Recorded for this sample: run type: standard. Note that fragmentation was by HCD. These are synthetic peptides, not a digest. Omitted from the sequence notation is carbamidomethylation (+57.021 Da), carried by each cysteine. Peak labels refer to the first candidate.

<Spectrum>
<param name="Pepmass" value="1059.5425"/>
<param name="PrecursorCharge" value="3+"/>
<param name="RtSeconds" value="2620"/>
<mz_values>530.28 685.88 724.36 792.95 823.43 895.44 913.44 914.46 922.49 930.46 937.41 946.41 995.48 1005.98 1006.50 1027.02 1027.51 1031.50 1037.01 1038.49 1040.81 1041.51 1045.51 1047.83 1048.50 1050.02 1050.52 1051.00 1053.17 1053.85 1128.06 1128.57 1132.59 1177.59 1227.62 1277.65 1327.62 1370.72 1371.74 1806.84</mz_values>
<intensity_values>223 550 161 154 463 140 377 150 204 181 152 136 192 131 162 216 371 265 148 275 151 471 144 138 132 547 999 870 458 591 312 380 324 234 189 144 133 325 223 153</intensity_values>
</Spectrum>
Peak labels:
724.36	y6
823.43	y7 +V
922.49	y8 +V
530.28	y9++ +H
1370.72	y12 +PTI
685.88	y12++
792.95	y14++ +TL
1132.59	y20++
913.44	b7
1806.84	b15
1128.06	b19++
1177.59	b20++ +V
1277.65	b22++ +VT
1027.02	y18-NH3++
895.44	b7-H2O
1050.52	b18-H2O++
1051.00	b18-NH3++
1053.85	prec-NH3+++
Top candidate: TEYVYTRPPPWSDTLPTIHVVTPTYSR
Reliability: 0.90
Runners-up: none
Modified residues: none; Mass error: +2.5 ppm; Bond coverage: 8 of 26